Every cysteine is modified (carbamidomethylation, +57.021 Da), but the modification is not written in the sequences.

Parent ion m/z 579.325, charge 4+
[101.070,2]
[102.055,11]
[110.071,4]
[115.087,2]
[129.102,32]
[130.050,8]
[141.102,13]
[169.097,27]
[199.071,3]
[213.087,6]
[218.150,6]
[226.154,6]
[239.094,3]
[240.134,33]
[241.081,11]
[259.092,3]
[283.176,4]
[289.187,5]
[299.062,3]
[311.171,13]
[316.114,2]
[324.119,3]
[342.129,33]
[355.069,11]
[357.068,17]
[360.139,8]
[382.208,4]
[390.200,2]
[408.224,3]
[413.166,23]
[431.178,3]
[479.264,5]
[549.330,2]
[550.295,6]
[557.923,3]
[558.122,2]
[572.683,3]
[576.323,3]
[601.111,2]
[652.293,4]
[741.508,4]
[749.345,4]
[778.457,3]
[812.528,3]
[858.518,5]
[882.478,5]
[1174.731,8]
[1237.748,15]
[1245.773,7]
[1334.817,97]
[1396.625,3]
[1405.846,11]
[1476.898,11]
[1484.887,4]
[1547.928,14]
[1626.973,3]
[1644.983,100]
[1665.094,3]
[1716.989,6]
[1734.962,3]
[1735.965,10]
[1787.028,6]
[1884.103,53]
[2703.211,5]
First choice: [Acetyl]-SETAPAAPAAAPPAEKAPVKKKAA [very strong, 99%]
Molecular formula: C103H172N28O32; Explained intensity: 74%; Cleavages seen: 15 of 23; From protein: Histone H1.2 (H1-2, P16403); Residues the ladder does not order: P13-K16, P18-K21, K22-A24
Peak assignments:
ion	m/z
y_17	1644.983
y_13	1334.817
y_20	1884.103
int. APA	240.134
b_3-H2O	342.129
int. AP	169.097
b_4-H2O	413.166
y_12	1237.748
y_16	1547.928
int. AP-CO	141.102
int. APAA	311.171
b_2-H2O	241.081
a_1	102.055
y_15	1476.898
y_14	1405.846
b_3	360.139
b_1	130.050
y_19	1787.028
y_18^2	858.518
int. PAAPAA	479.264
y_3	289.187
y_7	741.508
b_8-H2O	749.345
b_7-H2O	652.293
y_8	812.528
b_2	259.092
y_17-H2O	1626.973
b_4	431.178
int. PAAPA	408.224
y_18^3	572.683

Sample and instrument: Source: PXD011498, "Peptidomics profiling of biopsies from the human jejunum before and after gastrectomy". The sample derives from Homo sapiens. Experimental condition: material: jejunum biopsy tissue; extract: peptides, guanidine HCl homogenate, acetonitrile precipitation, HLB solid phase extraction, reduced and alkylated. Proteolytic digestion was not part of the sample preparation. Acquisition instrument: Q Exactive.